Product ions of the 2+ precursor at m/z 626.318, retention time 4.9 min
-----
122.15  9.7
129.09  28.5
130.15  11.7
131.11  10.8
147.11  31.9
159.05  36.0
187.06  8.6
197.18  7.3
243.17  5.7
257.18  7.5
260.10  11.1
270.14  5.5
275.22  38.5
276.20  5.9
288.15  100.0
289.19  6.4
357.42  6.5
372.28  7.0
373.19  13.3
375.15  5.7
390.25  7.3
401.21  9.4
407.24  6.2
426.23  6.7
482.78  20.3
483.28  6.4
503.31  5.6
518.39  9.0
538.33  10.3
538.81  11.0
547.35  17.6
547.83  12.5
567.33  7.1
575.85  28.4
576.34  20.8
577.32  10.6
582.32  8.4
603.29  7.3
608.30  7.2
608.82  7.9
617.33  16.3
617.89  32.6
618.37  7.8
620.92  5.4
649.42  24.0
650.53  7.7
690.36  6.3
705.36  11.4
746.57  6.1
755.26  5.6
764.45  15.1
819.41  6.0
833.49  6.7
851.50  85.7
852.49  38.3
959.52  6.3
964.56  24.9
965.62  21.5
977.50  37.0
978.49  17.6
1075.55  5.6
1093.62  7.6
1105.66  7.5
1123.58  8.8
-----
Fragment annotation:
- y1 +K, 147.11
- y2 +K, 275.22
- y3 +D, 390.25
- y4 +K, 518.39
- y5 +M, 649.42
- y6 +D, 764.45
- y7 +S, 851.50
- y7^2, 426.23
- y8 +I, 964.56
- y8^2, 482.78
- y9 +E, 1093.62
- y9^2, 547.35
- y10^2 +G, 575.85
- b2 +TG, 159.05
- b3 +E, 288.15
- b4 +I, 401.21
- b6 +SD, 603.29
- b9 +MKD, 977.50
- b10 +K, 1105.66
- y1-H2O, 129.09
- y2-H2O, 257.18
- y3-H2O, 372.28
- y6-H2O, 746.57
- y7-H2O, 833.49
- y9-H2O, 1075.55
- y9-H2O^2, 538.33
- b3-H2O, 270.14
- b9-H2O, 959.52
- a3, 260.10
- a4 or y3-NH3, 373.19
- precursor-H2O^2, 617.33
- y5+i, 650.53
- y7+i, 852.49
- b9+i, 978.49
Leading candidate: TGEISDMKDKK
P(correct): 99%
Molecular formula: C51H90N14O20S
Matched intensity: 71%
Cleavages seen: 10 of 10
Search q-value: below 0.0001
Source protein: Elongation factor 2 (fusA, A9A4F5)
Organism: Nitrosopumilus maritimus
Observed mass: 1250.621 Da

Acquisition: Organism: Nitrosopumilus maritimus SCM1. Sample details: strain: SCM1; material: whole cells; medium: trace metal clean medium with 1 mM ammonia. enzyme=trypsin. Instrument = Orbitrap Fusion. Fragments were measured at unit resolution, so match them within 0.5 m/z.